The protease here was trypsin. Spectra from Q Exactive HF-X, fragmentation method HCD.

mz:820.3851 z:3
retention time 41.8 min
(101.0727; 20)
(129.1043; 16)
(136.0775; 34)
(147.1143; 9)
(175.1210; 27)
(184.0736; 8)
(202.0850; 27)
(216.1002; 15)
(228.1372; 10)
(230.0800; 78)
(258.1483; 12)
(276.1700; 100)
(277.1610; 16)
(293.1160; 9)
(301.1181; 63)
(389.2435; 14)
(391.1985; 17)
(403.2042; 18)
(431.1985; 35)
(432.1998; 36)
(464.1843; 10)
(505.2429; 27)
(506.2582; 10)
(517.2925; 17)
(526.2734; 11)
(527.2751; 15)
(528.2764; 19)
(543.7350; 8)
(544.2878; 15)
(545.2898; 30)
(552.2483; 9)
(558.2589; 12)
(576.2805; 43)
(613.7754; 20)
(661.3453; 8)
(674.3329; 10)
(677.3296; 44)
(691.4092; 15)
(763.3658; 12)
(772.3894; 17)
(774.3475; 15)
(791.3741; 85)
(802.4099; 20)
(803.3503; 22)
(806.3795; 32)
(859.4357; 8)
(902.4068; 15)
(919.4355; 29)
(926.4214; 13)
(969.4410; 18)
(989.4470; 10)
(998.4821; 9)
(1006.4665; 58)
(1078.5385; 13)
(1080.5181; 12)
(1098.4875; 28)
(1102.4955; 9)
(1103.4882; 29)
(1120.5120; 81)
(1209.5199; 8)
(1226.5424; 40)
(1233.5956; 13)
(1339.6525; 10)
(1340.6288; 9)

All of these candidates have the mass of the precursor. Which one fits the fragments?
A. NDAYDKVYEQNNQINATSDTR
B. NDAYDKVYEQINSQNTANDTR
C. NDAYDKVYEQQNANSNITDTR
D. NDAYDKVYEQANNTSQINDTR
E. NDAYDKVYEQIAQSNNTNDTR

NDAYDKVYEQINSQNTANDTR, candidate B. Matched b and y ion counts: 13 for A, 20 for B, 13 for C, 14 for D and 15 for E.

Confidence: high, 99%
Peak labels: y1 at 175.1210, y2 at 276.1700, y3 at 391.1985, y4 at 505.2429, y5 at 576.2805, y6 at 677.3296, y7 at 791.3741, y8 at 919.4355, y9 at 1006.4665, y10 at 1120.5120, y11 at 1233.5956, y17++ at 998.4821, b2 at 230.0800, b3 at 301.1181, b4 at 464.1843, b7 at 806.3795, b8 at 969.4410, b9 at 1098.4875, b10 at 1226.5424, b10++ at 613.7754, y7-NH3 at 774.3475, y8-NH3 at 902.4068, y9-NH3 at 989.4470, y10-H2O at 1102.4955, y10-NH3 at 1103.4882, y10-NH3++ at 552.2483, b10-NH3 at 1209.5199, a2 at 202.0850, internal-SQ at 216.1002, internal-IN at 228.1372, internal-YE at 293.1160, immonium Q at 101.0727, immonium Y at 136.0775